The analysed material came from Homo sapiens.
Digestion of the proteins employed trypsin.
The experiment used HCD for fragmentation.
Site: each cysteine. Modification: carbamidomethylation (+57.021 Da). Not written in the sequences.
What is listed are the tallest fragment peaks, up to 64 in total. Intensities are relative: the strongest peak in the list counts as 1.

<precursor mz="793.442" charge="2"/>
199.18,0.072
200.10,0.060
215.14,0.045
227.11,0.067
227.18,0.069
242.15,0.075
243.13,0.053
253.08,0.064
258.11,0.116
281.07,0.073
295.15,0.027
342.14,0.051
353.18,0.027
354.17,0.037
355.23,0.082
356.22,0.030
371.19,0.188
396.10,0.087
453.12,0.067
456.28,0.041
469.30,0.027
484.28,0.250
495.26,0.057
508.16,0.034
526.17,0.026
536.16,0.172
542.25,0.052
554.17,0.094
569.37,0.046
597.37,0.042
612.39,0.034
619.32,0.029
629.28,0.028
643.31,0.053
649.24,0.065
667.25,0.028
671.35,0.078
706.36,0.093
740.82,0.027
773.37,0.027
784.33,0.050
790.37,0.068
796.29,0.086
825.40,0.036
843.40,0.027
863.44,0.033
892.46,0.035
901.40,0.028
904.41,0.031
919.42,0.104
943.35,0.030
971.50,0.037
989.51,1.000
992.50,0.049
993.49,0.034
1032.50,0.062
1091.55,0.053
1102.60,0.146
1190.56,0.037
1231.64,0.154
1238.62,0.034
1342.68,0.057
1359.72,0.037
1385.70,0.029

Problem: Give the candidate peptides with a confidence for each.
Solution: ILQELPSVSQ(deam)ETLK
Reliability: secure, 99%

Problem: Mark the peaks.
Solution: y6 at 706.36, y8 at 892.46, y9 at 989.51, y9 2+ at 495.26, y10 at 1102.60, y11 at 1231.64, b2 at 227.18, b3 at 355.23, b4 at 484.28, b5 at 597.37, y9-H2O at 971.50, y12-NH3 at 1342.68, y12-H2O 2+ at 671.35, a2 at 199.18, a4 at 456.28, TL internal at 215.14, LQ internal at 242.15, EL internal at 243.13, QE internal at 258.11, LQE-H2O internal at 353.18, LQE internal at 371.19, PSVSQ(deam)E internal at 629.28

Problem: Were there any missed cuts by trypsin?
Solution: The peptide contains none.

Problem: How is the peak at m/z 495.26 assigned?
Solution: What appears at m/z 495.26 is y9 2+, namely the last 9 residues (PSVSQETLK), charge 2+.

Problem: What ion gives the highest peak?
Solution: For m/z 989.51, the assignment is y9: the last 9 residues (PSVSQETLK), charge 1+.